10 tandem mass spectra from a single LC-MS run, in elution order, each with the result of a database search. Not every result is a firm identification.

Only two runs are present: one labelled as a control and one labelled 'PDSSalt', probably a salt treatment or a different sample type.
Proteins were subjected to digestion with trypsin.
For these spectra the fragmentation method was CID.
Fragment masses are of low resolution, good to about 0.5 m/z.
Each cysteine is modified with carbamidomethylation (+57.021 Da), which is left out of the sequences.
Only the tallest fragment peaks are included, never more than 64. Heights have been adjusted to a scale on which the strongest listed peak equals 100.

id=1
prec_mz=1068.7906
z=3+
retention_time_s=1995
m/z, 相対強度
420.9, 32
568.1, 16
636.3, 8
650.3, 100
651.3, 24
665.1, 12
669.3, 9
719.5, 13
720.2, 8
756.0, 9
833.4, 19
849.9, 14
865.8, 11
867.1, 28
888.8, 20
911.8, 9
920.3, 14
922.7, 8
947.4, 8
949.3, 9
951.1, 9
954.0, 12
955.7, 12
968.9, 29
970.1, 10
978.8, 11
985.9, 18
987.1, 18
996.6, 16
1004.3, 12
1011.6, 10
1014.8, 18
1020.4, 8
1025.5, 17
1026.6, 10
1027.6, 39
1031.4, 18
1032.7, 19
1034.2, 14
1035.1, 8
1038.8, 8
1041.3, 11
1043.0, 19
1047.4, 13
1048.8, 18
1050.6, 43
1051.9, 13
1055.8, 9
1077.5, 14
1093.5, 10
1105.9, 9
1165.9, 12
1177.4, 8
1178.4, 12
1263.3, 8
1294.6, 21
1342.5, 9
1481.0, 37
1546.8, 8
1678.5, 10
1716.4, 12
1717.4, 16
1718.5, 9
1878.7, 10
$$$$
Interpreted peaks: 650.3 y5+, 651.3 y5+ isotope, 720.2 b17++, 833.4 y7-NH3+, 911.8 y18++, 955.7 y19++, 1032.7 y21-H2O++, 1041.3 y21++, 1105.9 y23++, 1177.4 y10+ or b27++, 1294.6 b15+, 1481.0 b32++, 1678.5 y16+
Sequences that fit:
- IGQHMQGGGGAAGGDSGSSGGGDQTPEAEYQDPK at M+1: 85%
- anything else: 15%
Monoisotopic mass: 3202.3494 Da; Explained intensity: 28%; Bond coverage: 8 of 33; Order taken from the database: I1-A11, A12-G13, G14-D15, S19-E29, Y30-D32, P33-K34

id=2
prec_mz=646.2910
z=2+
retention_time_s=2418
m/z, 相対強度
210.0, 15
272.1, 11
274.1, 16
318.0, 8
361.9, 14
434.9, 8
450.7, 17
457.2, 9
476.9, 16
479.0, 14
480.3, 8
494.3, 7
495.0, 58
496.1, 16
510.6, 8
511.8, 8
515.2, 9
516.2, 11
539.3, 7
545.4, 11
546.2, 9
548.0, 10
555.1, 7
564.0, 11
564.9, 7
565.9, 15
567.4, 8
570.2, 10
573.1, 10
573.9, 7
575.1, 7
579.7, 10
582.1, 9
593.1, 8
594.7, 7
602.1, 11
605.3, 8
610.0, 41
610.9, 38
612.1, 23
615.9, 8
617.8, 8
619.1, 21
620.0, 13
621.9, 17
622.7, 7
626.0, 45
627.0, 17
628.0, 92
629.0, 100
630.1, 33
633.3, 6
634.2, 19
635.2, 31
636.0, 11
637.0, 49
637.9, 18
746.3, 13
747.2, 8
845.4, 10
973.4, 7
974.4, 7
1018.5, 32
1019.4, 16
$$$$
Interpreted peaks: 272.1 y2+, 318.0 b2+, 457.2 y4+, 545.4 b4+, 637.0 precursor-H2O++, 746.3 y6+, 747.2 y6+ isotope, 845.4 y7+, 973.4 y8+
Sequences that fit:
- MWQVCEANPR at M+1: 55%
- anything else: 45%

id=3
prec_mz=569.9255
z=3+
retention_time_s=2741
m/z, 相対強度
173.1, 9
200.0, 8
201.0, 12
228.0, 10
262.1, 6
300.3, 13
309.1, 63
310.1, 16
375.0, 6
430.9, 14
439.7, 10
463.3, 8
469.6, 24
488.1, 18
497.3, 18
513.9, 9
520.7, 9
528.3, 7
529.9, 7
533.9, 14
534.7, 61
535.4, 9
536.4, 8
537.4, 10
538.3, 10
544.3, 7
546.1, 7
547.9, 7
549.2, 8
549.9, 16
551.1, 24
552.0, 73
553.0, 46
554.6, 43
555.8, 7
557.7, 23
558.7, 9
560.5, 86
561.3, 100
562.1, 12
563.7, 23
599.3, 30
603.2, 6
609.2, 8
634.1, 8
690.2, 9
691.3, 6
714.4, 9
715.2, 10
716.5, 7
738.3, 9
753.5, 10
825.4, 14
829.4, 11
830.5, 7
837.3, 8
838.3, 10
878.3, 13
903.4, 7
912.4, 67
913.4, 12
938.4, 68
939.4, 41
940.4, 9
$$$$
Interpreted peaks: 300.3 y5++, 430.9 b7-H2O++, 439.7 b7++, 497.3 b8++, 528.3 y9-H2O++, 535.4 b4+, 537.4 y9++, 554.6 b9++, 563.7 precursor-H2O+++, 599.3 y5+, 603.2 b10++, 634.1 b5+, 714.4 y6+, 829.4 y7+, 830.5 y7+ isotope, 878.3 b7+
Sequences that fit:
- SYHM[Oxidation]VDEDDPILEK at M+1: 98%
Monoisotopic mass: 1705.7505 Da; Explained intensity: 18%; Bond coverage: 6 of 13; Order taken from the database: S1-M4, D6-E7, I11-K14

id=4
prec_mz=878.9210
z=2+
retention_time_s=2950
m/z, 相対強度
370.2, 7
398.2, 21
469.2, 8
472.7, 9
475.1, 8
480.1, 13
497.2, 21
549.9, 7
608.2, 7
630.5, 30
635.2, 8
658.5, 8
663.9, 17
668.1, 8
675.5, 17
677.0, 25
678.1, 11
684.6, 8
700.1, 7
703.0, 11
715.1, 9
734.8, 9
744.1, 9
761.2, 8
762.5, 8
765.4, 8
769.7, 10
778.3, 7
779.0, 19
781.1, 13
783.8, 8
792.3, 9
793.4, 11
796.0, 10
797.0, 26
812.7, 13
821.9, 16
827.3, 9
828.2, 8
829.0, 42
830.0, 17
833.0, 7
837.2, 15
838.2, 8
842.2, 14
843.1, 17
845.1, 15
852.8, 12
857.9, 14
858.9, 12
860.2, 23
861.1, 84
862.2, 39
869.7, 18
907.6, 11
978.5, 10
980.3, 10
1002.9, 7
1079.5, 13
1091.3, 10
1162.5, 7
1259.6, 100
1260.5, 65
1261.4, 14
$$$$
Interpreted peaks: 370.2 a4+, 398.2 b4+, 469.2 a5+, 480.1 b5-NH3+, 497.2 b5+, 630.5 y11++, 778.3 b8+, 792.3 y6+, 829.0 y15++, 978.5 y8+, 1079.5 b11+, 1091.3 y9+, 1162.5 y10+, 1259.6 y11+, 1260.5 y11+ isotope
Sequences that fit:
- VPSNVPALADDCDNLR at M+1: 99%
Monoisotopic mass: 1754.8257 Da; Explained intensity: 35%; Bond coverage: 8 of 15; Order taken from the database: P2-N4, A9-D10, C12-R16

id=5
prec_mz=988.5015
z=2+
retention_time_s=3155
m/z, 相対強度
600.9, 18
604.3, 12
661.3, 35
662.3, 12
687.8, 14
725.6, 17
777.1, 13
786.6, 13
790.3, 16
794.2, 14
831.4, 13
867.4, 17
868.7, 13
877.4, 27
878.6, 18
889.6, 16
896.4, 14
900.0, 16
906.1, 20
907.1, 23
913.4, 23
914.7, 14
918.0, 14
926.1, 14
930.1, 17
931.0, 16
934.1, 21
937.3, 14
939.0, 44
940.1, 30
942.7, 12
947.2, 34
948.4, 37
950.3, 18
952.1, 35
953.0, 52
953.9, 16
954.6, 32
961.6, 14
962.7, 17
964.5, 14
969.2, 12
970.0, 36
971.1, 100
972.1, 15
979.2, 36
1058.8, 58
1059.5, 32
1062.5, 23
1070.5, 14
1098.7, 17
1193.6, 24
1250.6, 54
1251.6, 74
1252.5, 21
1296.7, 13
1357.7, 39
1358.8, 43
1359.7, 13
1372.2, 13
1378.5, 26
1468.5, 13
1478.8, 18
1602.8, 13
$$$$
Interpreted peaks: 604.3 y5+, 661.3 y6+, 662.3 y6+ isotope, 725.6 b7+, 790.3 y7+, 877.4 y8+, 896.4 b9-NH3+, 913.4 b9+, 948.4 y9+, 979.2 precursor-H2O++, 1062.5 y10+, 1098.7 b11+, 1193.6 y11+, 1250.6 y12+, 1296.7 b13-H2O+, 1378.5 y13+
Sequences that fit:
- ILTAVVQGMNASEGNSEVR at M+1: 99%
Monoisotopic mass: 1973.9840 Da; Explained intensity: 25%; Bond coverage: 9 of 18; Order taken from the database: I1-V6, N15-R19

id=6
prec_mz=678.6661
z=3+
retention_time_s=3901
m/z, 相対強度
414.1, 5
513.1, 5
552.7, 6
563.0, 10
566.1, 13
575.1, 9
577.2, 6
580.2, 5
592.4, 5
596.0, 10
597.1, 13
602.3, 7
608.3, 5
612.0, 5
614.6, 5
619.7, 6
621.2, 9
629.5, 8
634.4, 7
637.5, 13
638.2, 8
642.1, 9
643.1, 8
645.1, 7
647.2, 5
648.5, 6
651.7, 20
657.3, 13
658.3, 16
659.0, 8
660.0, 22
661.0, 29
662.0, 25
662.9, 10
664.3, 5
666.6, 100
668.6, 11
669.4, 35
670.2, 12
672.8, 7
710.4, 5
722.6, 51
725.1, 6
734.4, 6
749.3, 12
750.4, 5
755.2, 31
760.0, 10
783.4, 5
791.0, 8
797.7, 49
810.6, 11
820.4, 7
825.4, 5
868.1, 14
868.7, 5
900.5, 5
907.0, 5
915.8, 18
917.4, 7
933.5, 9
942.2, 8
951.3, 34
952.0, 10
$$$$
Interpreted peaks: 566.1 y4+, 710.4 b7+, 791.0 b15++, 951.3 y8+
Sequences that fit:
- ADIPLAEQDEVSQALYDR at M+1: 45%
- anything else: 55%

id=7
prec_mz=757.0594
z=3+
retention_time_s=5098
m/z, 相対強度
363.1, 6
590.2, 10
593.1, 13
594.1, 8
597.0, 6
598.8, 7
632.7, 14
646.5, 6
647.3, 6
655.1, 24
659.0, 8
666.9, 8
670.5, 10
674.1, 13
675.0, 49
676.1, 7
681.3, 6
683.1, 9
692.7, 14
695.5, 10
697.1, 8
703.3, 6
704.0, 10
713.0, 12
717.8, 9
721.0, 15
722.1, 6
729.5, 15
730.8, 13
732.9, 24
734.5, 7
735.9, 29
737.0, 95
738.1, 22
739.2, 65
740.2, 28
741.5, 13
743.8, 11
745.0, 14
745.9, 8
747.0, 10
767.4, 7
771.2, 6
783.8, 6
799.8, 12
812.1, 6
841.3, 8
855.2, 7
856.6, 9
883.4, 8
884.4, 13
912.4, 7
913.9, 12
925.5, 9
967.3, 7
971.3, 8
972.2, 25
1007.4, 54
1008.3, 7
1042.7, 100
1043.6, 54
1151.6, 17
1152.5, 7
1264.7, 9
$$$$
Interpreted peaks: 659.0 b15-H2O++, 670.5 b7+, 695.5 y21+++, 741.5 b8+, 799.8 y16++, 856.6 y17++, 883.4 b10+, 913.9 y18++, 971.3 y19++, 1007.4 y20++, 1042.7 y21++
Sequences that fit:
- ALAADDLAAAATAAHEFLAIDAR at M+1: 75%
- anything else: 25%

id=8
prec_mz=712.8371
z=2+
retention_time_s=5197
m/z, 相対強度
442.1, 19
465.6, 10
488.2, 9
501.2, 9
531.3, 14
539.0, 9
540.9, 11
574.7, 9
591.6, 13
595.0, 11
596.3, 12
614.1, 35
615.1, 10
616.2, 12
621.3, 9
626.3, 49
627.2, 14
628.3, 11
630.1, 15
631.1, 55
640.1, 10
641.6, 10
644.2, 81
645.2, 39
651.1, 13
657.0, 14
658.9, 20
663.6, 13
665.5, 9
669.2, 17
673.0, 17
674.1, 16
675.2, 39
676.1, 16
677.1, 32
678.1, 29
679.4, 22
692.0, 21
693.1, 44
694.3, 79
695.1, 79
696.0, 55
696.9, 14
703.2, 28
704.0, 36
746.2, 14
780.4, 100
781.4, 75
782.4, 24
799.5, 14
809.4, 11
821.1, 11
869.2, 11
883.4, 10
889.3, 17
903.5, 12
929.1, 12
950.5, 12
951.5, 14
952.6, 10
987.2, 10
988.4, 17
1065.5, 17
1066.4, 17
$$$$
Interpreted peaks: 531.3 b5+, 626.3 y10++ or b6-H2O+, 644.2 b6+, 645.2 b6+ isotope, 703.2 precursor-H2O++, 780.4 y6+, 950.5 y8+, 1065.5 y9+
Sequences that fit:
- DGWDGLPFVFDR at M+1: 99%
Monoisotopic mass: 1422.6568 Da; Explained intensity: 23%; Bond coverage: 4 of 11; Order taken from the database: D1-W3, P7-R12

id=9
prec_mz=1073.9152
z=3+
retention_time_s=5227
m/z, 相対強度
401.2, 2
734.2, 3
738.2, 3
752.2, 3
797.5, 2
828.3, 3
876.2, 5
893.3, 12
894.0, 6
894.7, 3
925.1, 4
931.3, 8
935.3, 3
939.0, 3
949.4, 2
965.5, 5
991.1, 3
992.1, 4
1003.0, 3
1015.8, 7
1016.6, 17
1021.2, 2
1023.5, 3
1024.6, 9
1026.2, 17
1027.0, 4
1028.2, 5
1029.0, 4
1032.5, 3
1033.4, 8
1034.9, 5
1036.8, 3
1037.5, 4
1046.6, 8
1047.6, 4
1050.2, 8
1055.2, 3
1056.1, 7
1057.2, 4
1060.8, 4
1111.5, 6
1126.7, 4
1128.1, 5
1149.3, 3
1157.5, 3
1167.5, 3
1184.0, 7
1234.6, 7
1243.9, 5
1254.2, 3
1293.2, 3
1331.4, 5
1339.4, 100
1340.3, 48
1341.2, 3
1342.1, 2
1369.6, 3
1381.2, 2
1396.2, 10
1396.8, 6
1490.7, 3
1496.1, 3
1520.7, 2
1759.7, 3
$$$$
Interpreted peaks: 893.3 y24+++ or b17-H2O++, 1024.6 b19-H2O++, 1026.2 y18++, 1037.5 b10-H2O+, 1339.4 y24++, 1396.2 y25++
Sequences that fit:
- EEGIIPLTDSLPIIPQSYVTHSLQVEALR at M+1: 45%
- anything else: 55%

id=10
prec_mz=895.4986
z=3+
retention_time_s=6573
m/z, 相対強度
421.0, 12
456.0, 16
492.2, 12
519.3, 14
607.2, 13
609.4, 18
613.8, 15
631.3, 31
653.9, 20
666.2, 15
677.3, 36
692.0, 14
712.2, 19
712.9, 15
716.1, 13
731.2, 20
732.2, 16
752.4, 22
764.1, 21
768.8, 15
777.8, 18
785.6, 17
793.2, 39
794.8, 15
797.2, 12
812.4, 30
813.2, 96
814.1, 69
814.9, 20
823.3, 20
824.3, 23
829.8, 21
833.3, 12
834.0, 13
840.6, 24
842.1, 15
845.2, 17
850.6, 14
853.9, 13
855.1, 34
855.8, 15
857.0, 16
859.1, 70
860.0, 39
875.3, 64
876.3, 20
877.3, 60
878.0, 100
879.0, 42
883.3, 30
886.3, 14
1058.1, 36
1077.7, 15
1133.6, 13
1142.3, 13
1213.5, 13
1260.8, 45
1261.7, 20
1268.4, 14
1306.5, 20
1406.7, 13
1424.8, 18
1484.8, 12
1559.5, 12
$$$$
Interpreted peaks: -
Sequences that fit: unidentified